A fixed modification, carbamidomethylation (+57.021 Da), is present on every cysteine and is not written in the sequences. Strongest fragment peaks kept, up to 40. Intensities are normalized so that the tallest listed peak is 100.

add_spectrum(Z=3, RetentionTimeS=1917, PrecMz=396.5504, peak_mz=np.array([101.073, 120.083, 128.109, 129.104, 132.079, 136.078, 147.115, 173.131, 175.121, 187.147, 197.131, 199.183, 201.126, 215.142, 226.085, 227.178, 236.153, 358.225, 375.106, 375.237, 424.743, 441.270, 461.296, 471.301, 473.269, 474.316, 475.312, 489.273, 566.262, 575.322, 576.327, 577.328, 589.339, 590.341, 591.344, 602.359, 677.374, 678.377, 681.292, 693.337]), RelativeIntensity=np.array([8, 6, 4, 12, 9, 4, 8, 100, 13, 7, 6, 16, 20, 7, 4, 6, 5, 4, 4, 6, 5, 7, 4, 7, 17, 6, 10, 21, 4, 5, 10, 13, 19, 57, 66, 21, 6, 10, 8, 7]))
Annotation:
y_8²⁺: 473.269
y_1: 175.121
y_7²⁺: 424.743
b_2-NH3: 226.085
Proposed peptides:
1. NQPGDM[+15.9949]LLKR | 90%
Theoretical neutral mass: 1186.6128 Da
Error: +13.9 ppm
Intensity explained: 7%
Bond coverage: 3 of 9
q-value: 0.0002
Order not shown by the fragments: N1-Q2, G4-K9

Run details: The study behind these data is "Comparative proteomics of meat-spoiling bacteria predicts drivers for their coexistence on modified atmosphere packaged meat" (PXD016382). Protein digestion was performed with trypsin. The peptide ions were fragmented by HCD; the mass spectrometer was Q Exactive HF-X.